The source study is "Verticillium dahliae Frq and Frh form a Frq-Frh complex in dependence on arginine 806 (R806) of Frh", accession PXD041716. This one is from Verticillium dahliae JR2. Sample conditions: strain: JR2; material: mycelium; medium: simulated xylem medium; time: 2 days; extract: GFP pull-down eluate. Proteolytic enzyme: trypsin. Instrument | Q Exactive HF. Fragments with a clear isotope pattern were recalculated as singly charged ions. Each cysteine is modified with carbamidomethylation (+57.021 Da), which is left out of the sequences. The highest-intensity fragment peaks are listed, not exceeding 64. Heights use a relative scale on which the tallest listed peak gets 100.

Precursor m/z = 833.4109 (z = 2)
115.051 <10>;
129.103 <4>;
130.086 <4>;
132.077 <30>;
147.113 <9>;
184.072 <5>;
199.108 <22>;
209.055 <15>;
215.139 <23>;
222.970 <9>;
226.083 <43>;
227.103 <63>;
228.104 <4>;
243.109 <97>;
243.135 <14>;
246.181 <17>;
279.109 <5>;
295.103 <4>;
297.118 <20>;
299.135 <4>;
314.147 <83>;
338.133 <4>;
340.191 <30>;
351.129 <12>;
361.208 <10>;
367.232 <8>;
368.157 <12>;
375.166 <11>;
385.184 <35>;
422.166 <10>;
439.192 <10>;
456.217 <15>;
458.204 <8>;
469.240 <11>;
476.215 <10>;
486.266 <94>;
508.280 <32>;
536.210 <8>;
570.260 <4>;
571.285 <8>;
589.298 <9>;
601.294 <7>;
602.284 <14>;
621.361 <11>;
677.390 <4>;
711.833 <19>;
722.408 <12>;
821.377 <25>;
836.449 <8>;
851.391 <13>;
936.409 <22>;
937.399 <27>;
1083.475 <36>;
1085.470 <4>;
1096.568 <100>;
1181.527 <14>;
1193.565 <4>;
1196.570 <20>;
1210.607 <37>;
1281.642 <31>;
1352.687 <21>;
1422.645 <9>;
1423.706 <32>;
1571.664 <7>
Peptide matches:
- NQAAANPYNTIFDVK, probability 90%
Precursor mass error: -5.2 ppm
Matched intensity: 54%
Bond coverage: 12 of 14
Observed mass: 1664.807 Da
Stretches of unproven order: N1-Q2, P7-Y8
Peak identities: 129.103 y1-H2O; 130.086 y1-NH3; 147.113 y1; 215.139 internal TI; 226.083 b2-NH3; 243.109 b2; 246.181 y2; 297.118 b3-NH3; 314.147 b3; 361.208 y3; 368.157 b4-NH3; 375.166 internal NPY; 385.184 b4; 439.192 b5-NH3; 456.217 b5; 476.215 internal PYNT; 508.280 y4; 570.260 b6; 589.298 internal PYNTI; 621.361 y5; 722.408 y6; 836.449 y7; 1096.568 y9; 1193.565 y10-NH3; 1210.607 y10; 1281.642 y11; 1352.687 y12; 1423.706 y13